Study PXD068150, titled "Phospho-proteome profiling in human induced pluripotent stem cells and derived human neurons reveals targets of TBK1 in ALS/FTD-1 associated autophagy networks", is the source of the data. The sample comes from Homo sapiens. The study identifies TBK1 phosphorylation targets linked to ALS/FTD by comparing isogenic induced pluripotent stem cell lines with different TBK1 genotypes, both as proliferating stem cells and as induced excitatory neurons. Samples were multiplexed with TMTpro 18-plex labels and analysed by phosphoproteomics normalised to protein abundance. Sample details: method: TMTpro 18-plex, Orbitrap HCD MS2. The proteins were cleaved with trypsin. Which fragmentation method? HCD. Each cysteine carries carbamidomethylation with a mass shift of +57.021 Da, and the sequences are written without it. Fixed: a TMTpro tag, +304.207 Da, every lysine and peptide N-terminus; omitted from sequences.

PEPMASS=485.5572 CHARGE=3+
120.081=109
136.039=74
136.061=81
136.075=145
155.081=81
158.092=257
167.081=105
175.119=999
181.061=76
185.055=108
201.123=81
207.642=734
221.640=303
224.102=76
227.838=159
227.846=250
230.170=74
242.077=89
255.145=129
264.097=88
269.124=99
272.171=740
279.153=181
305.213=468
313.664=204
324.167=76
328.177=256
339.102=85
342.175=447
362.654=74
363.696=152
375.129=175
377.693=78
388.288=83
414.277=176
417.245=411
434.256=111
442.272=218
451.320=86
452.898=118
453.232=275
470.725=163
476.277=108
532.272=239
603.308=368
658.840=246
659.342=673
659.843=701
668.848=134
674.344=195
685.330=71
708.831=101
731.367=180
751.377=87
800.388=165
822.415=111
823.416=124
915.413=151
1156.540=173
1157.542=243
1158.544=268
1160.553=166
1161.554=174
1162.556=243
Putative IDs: {"HDS(ph)GAADLER": "confident, 99%"}
Modifications: phosphorylation on S3
Intensity explained: 40%
Backbone bonds with an ion: 8 of 9
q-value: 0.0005
Source protein: Huntingtin-interacting protein K (HYPK, Q9NX55)
Residues: 28-37
Protein's organism: Homo sapiens
Measured neutral mass: 1453.650 Da
Interpreted peaks:
ion	m/z
y1-NH3	158.09
y1	175.12
b1²⁺	221.64
b2²⁺	279.15
whole tag	305.21
b3-H3PO4²⁺	313.66
b4-H3PO4²⁺	342.18
b3²⁺	362.65
b5-H3PO4²⁺	377.69
a1	414.28
y3	417.25
b1	442.27
precursor-H3PO4³⁺	452.90
b7-H3PO4²⁺	470.73
y4	532.27
y5	603.31
y6	674.34
y7	731.37
y8-H3PO4	800.39
y9-H3PO4	915.41